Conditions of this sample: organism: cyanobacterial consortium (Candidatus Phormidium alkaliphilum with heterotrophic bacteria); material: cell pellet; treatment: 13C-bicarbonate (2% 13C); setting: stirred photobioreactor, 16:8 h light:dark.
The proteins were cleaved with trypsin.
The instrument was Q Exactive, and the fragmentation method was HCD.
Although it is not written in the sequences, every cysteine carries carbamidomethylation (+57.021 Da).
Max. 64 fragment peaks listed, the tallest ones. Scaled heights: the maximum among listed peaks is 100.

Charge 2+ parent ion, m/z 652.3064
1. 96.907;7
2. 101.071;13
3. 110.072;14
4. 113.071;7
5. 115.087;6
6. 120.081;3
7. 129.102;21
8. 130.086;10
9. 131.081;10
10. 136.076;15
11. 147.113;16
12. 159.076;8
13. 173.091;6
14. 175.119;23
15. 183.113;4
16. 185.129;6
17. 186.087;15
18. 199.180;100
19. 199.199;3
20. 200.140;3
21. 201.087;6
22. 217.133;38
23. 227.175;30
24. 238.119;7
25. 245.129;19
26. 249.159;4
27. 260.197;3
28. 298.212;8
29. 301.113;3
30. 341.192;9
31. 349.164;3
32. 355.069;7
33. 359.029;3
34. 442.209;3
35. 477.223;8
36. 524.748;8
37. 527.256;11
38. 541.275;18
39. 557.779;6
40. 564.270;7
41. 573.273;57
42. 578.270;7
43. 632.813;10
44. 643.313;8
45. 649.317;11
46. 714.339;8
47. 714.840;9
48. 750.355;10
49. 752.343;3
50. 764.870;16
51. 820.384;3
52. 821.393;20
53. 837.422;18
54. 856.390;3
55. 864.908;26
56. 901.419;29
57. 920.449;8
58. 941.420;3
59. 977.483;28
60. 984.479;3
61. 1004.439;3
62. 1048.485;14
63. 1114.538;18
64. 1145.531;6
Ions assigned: 147.113 y1, 341.192 y3, 527.256 y5, 901.419 y9, 1048.485 y10, 524.748 y10 2+, 1145.531 y11, 573.273 y11 2+, 159.076 b2, 129.102 y1-H2O, 130.086 y1-NH3, 837.422 y9-CH4SO, 541.275 y11-CH4SO 2+, 564.270 y11-H2O 2+, 238.119 b3-H2O, 442.209 b5-H2O, 131.081 a2, 110.072 immonium H, 120.081 immonium F
First choice: GTPFGGM[Oxidation]LGEGHK (99%)
Mods: oxidation on M7 | Intensity explained: 33% | Bond coverage: 6 of 12 | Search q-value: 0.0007 | Observed mass: 1302.598 Da | Order taken from the database: G1-T2, G5-L8, G9-E10, G11-H12
Likely interfering peptide: IIAETGAGQHGVATATACAR (3+, m/z 652.33): 175.119 y1, 227.175 b2, 298.212 b3, 477.223 y4, 578.270 y5, 750.355 y7, 821.393 y8, 977.483 y10, 1114.538 y11